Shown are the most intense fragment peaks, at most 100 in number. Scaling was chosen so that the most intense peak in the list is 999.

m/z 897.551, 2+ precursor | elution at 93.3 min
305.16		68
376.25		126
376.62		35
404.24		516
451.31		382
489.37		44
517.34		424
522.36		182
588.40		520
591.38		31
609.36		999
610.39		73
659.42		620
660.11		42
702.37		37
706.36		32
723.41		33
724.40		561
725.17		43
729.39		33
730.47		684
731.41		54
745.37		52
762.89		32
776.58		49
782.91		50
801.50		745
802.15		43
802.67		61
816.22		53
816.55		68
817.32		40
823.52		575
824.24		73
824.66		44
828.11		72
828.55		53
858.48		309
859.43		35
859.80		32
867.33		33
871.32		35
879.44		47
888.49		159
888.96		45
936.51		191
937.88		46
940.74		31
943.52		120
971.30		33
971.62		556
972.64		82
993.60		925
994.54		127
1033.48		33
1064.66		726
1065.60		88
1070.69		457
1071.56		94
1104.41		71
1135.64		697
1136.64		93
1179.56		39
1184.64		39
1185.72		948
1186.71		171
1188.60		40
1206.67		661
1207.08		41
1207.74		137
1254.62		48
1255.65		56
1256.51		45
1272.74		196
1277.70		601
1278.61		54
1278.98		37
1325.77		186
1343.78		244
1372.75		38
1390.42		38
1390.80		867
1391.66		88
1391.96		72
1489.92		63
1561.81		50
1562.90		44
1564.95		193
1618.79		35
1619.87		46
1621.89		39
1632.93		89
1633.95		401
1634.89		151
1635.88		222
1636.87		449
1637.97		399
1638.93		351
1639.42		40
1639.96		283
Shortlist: {"(tmtpro)-VLAAAAGLVDSAK(tmtpro)": "very high"}
PTMs: a TMTpro tag on the N-terminus and a TMTpro tag on K13
Monoisotopic mass: 1793.0908 Da
Bonds covered: 12 of 12
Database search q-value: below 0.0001
Protein match: Alanine--tRNA ligase (alaS, A0A291Q3J4)
Fragment annotation: 451.31 [y1]; 522.36 [y2]; 609.36 [y3]; 724.40 [y4]; 823.52 [y5]; 936.51 [y6]; 993.60 [y7]; 1064.66 [y8]; 1135.64 [y9]; 1206.67 [y10]; 1277.70 [y11]; 1390.80 [y12]; 404.24 [b1]; 517.34 [b2]; 588.40 [b3]; 659.42 [b4]; 730.47 [b5]; 801.50 [b6]; 858.48 [b7]; 971.62 [b8]; 1070.69 [b9]; 1185.72 [b10]; 1272.74 [b11]; 1343.78 [b12]; 591.38 [y3-H2O]; 706.36 [y4-H2O]; 1188.60 [y10-H2O]; 1372.75 [y12-H2O]; 1254.62 [b11-H2O]; 1325.77 [b12-H2O]; 376.25 [a1]; 489.37 [a2]; 943.52 [a8]; 888.49 [precursor-H2O²⁺]; 610.39 [y3+i]; 731.41 [b5+i]; 859.43 [b7+i]; 972.64 [b8+i]; 994.54 [y7+i]; 1065.60 [y8+i]; 1071.56 [b9+i]; 1136.64 [y9+i]; 1186.71 [b10+i]; 1278.61 [y11+i]; 1391.66 [y12+i]

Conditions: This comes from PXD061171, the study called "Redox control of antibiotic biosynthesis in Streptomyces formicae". Sampled organism(s): Streptomyces formicae. Sample conditions: material: whole-cell biomass; medium: SFM agar; time: 5 days growth. Protein cleavage by trypsin. Acquired on Orbitrap Eclipse with CID. Fragment m/z values are accurate only to about 0.5.